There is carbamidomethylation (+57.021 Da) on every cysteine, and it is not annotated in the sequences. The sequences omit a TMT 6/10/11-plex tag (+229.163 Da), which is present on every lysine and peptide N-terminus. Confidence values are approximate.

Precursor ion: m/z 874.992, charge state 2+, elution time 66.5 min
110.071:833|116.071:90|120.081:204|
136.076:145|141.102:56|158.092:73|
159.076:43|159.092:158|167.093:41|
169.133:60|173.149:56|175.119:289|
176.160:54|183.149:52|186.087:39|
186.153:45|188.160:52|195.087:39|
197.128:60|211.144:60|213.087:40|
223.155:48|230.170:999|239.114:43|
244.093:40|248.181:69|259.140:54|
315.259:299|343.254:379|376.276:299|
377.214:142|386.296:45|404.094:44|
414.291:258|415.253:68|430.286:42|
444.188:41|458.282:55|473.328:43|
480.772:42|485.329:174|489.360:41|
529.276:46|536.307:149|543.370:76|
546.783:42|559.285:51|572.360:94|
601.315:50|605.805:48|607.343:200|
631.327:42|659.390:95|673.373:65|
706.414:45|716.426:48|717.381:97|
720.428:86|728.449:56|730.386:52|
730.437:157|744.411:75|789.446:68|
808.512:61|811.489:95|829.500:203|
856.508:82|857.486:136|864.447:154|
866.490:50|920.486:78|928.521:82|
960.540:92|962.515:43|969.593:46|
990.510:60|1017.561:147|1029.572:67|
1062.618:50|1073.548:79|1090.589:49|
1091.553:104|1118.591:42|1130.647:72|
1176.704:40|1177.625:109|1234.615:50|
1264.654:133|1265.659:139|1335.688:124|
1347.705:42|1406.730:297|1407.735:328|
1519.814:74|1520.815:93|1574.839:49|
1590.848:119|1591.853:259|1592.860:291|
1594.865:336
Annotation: 175.12 -> y1 +R, 377.21 -> y3 +TT, 789.45 -> y7, 920.49 -> y8 +M, 1090.59 -> y10 +AV, 1177.63 -> y11 +S, 1264.65 -> y12 +S, 1335.69 -> y13 +A, 1406.73 -> y14 +A, 343.25 -> b1 +I, 414.29 -> b2 +A, 485.33 -> b3 +A, 572.36 -> b4 +S, 659.39 -> b5 +S, 829.50 -> b7 +AV, 960.54 -> b8 +M, 1017.56 -> b9 +G, 1130.65 -> b10 +L, 158.09 -> y1-NH3, 259.14 -> y2-NH3, 811.49 -> b7-H2O, 315.26 -> a1, 386.30 -> a2, 230.17 -> tag ion, 1265.66 -> y12+i, 1407.74 -> y14+i
Shortlist: {"IAASSAVMGLIETTR": "firm"}
Molecular formula: C72[13C]4H134N19[15N]O24S
Monoisotopic mass: 1747.9705 Da
Share of listed intensity explained: 42%
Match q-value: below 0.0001
Protein match: Enoyl-CoA hydratase domain-containing protein 2, mitochondrial (Echdc2, Q3TLP5)
Residues: 155-169
Stretches of unproven order: A6-V7, I11-E12

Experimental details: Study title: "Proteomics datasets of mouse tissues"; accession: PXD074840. Species sampled: Mus musculus. Digestion of the proteins employed trypsin. The peptide ions were fragmented by HCD; the mass spectrometer was Orbitrap Exploris 240.